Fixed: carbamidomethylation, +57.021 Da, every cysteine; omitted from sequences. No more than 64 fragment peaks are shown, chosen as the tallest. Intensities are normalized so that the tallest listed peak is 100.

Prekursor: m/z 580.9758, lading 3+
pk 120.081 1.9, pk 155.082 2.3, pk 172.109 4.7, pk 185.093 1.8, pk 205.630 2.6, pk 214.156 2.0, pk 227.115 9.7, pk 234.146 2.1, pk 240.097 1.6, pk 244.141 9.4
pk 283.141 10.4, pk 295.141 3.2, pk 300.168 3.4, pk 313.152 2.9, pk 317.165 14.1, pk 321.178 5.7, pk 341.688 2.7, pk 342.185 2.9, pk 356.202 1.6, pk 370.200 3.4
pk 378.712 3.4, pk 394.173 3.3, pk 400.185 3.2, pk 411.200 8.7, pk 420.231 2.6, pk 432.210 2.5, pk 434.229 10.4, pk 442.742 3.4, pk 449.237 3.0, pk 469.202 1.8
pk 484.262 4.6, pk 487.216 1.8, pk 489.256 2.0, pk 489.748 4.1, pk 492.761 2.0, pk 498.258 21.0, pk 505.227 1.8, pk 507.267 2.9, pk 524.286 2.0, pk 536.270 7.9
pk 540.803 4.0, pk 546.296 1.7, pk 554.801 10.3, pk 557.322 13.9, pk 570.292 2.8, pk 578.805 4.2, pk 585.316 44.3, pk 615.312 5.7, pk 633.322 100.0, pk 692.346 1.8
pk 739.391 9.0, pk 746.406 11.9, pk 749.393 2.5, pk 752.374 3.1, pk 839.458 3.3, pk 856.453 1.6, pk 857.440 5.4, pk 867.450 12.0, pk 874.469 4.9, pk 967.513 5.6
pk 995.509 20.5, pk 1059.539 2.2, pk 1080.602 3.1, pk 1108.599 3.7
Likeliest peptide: SRPPFPGQQIPSQSSK
How sure: 99%
Formula: C76H121N23O24
Calculated mass: 1739.8955 Da
Precursor mass error: +5.8 ppm
Bond coverage: 11 of 15
Explained peaks: 234.146 (y2), 321.178 (y3), 449.237 (y4), 536.270 (y5), 633.322 (y6), 317.165 (y6^2), 746.406 (y7), 874.469 (y8), 1059.539 (y10), 578.805 (y11^2), 749.393 (y14^2), 244.141 (b2), 585.316 (b5), 341.688 (b6^2), 739.391 (b7), 370.200 (b7^2), 867.450 (b8), 434.229 (b8^2), 995.509 (b9), 498.258 (b9^2), 1108.599 (b10), 554.801 (b10^2), 432.210 (y4-17), 615.312 (y6-18), 856.453 (y8-18), 857.440 (y8-17), 492.761 (y9-18^2), 570.292 (y11-17^2), 692.346 (y13-17^2), 227.115 (b2-17), 489.256 (b9-18^2), 489.748 (b9-17^2), 557.322 (a5), 839.458 (a8), 967.513 (a9), 1080.602 (a10), 155.082 (int(PG)), 185.093 (int(PS)), 283.141 (int(PGQ)), 295.141 (int(PSQ-18)), 313.152 (int(PSQ)), 342.185 (int(PPF)), 400.185 (int(PSQS)), 411.200 (int(PGQQ)), 487.216 (int(PSQSS)), 524.286 (int(PGQQI)), 120.081 (imm. F)

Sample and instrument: Sample organism: Homo sapiens. Method used for fragmentation: HCD.